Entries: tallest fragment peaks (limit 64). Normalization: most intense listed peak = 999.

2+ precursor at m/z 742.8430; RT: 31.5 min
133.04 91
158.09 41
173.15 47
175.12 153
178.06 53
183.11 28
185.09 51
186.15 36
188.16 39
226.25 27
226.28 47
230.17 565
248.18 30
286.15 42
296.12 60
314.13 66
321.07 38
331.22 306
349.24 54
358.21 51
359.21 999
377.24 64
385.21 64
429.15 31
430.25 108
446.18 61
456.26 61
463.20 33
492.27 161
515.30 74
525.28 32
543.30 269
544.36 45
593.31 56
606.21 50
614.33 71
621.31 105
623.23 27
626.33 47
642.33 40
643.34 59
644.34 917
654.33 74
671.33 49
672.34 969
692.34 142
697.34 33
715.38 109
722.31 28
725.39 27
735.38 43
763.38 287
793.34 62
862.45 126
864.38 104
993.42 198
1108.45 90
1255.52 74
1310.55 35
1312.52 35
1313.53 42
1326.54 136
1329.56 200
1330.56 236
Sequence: [+229.1629]-FDEAAVC[+57.0215]C[+57.0215]QR (99%)
Modified residues: a TMT 6/10/11-plex tag on the N-terminus, carbamidomethylation on C7 and carbamidomethylation on C8 | Formula: C58[13C]4H98N17[15N]O20S2 | Theoretical neutral mass: 1483.6751 Da | Precursor mass error: -2.4 ppm | Explained intensity: 32% | Bonds covered: 8 of 9 | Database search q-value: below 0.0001 | Organism: Homo sapiens | Neutral mass: 1483.671 Da | Order not shown by the fragments: C8-Q9
Ion assignments:
ion	m/z
y1	175.12
y3	463.20
y4	623.23
y5	722.31
y6	793.34
y7	864.38
y8	993.42
y9	1108.45
b1	377.24
b2	492.27
b3	621.31
b4	692.34
b5	763.38
b6	862.45
b9	1310.55
y1-NH3	158.09
y2-NH3	286.15
y3-NH3	446.18
y4-NH3	606.21
a1	349.24
a3	593.31
a5	735.38
immonium C(cam)	133.04
whole tag	230.17

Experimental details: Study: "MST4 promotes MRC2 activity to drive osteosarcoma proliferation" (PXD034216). Source species: Homo sapiens. Sample details: strain: SaOS-2; material: osteosarcoma cells; tmt mix: MST4 overexpression and empty vector control, three replicates each. The protease used was trypsin. Spectra were recorded on Orbitrap Fusion using HCD fragmentation.